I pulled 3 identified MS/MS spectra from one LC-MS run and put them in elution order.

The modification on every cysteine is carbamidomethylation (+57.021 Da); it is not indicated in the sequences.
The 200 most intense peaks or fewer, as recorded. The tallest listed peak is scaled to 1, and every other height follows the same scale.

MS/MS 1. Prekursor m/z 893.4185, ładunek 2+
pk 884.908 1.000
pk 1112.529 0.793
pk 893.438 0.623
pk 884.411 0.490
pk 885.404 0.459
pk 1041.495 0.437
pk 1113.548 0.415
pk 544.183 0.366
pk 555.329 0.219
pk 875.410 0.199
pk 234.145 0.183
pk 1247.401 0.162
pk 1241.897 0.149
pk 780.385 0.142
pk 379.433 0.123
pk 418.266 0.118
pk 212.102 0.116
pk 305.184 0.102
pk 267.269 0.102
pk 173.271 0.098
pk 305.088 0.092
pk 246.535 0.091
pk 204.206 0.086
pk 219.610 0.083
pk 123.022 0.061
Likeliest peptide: QTEDSLANEQDHLASK
Estimated confidence: very likely
Alternative assignments: n/a
Neutral mass: 1784.822 Da
What each peak is:
m/z 212.102: b2-H2O
m/z 234.145: y2
m/z 305.184: y3
m/z 418.266: y4
m/z 544.183: b5-NH3
m/z 555.329: y5
m/z 780.385: y7-H2O
m/z 884.411: precursor-H2O²⁺
m/z 884.908: precursor-NH3²⁺
m/z 885.404: precursor-NH3²⁺ iso1
m/z 1041.495: y9
m/z 1112.529: y10

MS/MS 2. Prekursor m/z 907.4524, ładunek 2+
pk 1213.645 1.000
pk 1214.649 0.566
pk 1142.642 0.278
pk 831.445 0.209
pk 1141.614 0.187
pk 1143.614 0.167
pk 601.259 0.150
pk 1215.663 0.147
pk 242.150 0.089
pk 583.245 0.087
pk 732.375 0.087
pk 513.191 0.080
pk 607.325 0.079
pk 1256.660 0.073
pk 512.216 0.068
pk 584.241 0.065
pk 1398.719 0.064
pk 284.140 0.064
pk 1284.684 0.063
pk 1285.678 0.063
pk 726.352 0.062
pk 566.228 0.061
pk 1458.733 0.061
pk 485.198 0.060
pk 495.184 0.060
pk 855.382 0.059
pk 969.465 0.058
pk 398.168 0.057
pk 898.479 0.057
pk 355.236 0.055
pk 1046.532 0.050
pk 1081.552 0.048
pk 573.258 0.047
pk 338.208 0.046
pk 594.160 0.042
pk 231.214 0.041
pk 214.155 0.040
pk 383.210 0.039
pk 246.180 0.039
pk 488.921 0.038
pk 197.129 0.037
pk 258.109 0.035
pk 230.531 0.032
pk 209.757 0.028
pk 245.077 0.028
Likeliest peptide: AGTGENAPWVVEDELVK
Estimated confidence: very likely
Alternative assignments: n/a
Neutral mass: 1812.890 Da
What each peak is:
m/z 245.077: int ED
m/z 246.180: y2
m/z 284.140: int PW
m/z 383.210: int PWV
m/z 398.168: b5-H2O
m/z 513.191: b6-NH3
m/z 573.258: a7
m/z 583.245: b7-H2O
m/z 601.259: b7
m/z 607.325: y10²⁺
m/z 732.375: y6
m/z 831.445: y7
m/z 1213.645: y10
m/z 1214.649: y10 iso1
m/z 1284.684: y11
m/z 1285.678: y11 iso1
m/z 1398.719: y12

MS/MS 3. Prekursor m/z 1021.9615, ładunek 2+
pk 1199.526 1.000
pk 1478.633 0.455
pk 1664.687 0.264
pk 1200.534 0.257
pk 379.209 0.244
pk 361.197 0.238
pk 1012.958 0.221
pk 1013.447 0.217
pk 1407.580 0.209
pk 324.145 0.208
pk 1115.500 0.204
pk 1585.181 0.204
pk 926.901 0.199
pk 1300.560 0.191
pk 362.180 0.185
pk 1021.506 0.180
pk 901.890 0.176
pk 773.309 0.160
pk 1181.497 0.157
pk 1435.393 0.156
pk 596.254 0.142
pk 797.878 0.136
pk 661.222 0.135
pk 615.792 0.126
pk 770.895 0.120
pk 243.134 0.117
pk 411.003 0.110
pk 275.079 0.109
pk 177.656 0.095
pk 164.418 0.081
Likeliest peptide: QLHWAEYIENYCMGTK
Estimated confidence: very likely
Alternative assignments: n/a
Neutral mass: 2041.908 Da
What each peak is:
m/z 243.134: int IE
m/z 324.145: int HW
m/z 361.197: b3-H2O
m/z 362.180: b3-NH3
m/z 379.209: b3
m/z 596.254: y5
m/z 1012.958: precursor-H2O²⁺
m/z 1013.447: precursor-NH3²⁺
m/z 1115.500: y9
m/z 1407.580: y11
m/z 1478.633: y12
m/z 1664.687: y13

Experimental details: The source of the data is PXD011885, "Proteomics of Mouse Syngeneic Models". Material from Mus musculus was analysed. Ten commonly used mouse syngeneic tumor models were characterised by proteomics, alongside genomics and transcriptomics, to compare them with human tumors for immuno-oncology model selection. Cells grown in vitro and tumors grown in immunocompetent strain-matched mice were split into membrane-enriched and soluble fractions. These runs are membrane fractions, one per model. Sample details: strain: LLCsr; tumor type: lung cancer; extract: membrane-enriched fraction. Peptides were generated by digestion with trypsin. Acquisition details: instrument Q Exactive, fragmentation HCD.